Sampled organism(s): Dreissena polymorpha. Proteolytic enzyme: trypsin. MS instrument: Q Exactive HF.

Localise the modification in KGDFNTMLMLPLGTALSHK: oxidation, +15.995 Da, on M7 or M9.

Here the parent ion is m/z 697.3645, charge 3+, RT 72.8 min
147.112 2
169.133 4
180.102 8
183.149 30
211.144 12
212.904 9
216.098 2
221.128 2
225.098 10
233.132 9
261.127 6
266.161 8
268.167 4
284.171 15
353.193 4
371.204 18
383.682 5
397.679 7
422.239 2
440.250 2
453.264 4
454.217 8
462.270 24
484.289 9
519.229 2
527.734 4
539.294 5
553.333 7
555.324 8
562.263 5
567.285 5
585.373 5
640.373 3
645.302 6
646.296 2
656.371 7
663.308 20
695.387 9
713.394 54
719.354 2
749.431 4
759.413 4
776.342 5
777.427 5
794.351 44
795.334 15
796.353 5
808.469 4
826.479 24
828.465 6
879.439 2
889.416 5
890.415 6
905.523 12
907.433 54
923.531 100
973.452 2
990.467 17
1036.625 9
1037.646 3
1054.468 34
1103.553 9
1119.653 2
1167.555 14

The residue carrying it is M9: KGDFNTMLM[Oxidation]LPLGTALSHK. b8^2 at 454.217, b7 at 794.351 and b8 at 907.433 can be matched with the modification on M9, but not with it on M7.

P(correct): 99%
Matched peaks: 147.112: y1, 183.149: LP-28 internal, 211.144: LP internal, 216.098: b4-17^2, 225.098: SH internal, 233.132: LM[Oxidation]-28 internal, 261.127: LM[Oxidation] internal, 266.161: y2-18, 268.167: PLG internal, 284.171: y2, 353.193: y3-18, 371.204: y3, 397.679: b7^2, 440.250: PLGTA internal, 453.264: y9-18^2, 454.217: b8^2, 462.270: y9^2, 484.289: y4, 519.229: b9-17^2, 527.734: b9^2, 553.333: PLGTAL internal, 555.324: y5, 562.263: b5, 645.302: b6-18, 656.371: y6, 663.308: b6, 695.387: y7-18, 713.394: y7, 776.342: b7-18, 794.351: b7, 808.469: y8-18, 826.479: y8, 879.439: a8, 889.416: b8-18, 890.415: b8-17, 905.523: y9-18, 907.433: b8, 923.531: y9, 990.467: b9-64, 1036.625: y10, 1054.468: b9, 1103.553: b10-64, 1119.653: y11-64, 1167.555: b10